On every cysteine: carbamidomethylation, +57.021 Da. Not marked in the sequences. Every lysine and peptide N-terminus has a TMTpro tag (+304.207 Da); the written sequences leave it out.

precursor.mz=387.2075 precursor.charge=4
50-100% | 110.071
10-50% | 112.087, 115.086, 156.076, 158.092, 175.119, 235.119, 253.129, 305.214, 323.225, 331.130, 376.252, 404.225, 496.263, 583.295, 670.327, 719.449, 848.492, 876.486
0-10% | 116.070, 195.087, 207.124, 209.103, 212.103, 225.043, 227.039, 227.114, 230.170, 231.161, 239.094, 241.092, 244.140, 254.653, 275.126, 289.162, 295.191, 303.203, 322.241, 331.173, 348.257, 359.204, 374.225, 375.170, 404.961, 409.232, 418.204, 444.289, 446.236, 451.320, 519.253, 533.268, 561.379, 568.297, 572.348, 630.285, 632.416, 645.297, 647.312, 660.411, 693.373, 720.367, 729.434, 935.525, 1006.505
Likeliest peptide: RQASESSSRPH
Posterior probability: 99%
PTMs: only the fixed ones
Molecular formula: C56[13C]7H105N21[15N]2O22
Bond coverage: 10 of 10
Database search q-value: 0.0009
Protein match: Uridine-cytidine kinase 2 (Uck2, Q99PM9)
Position in protein: 251-261
Precursor neutral mass: 1544.801 Da
Residues whose order the peaks leave open: none
Fragment ions:
* 110.07 = imm(H)
* 112.09 = imm(R-NH3)
* 156.08 = y1
* 231.16 = b1 2+
* 235.12 = y2-H2O
* 253.13 = y2
* 295.19 = b2 2+
* 305.21 = tag ion
* 331.17 = int SSR
* 374.23 = b4 2+
* 409.23 = y3
* 418.20 = int SSSR
* 496.26 = y4
* 561.38 = a2
* 572.35 = b2-NH3
* 583.30 = y5
* 632.42 = a3
* 660.41 = b3
* 670.33 = y6
* 729.43 = b4-H2O
* 848.49 = a5
* 876.49 = b5

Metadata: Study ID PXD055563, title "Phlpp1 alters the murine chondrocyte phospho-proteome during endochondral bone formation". Sample: Mus musculus. Sample details: material: chondrocytes; extract: total protein (unenriched); fraction: 02. enzyme=trypsin. Instrument used: Orbitrap Fusion Lumos.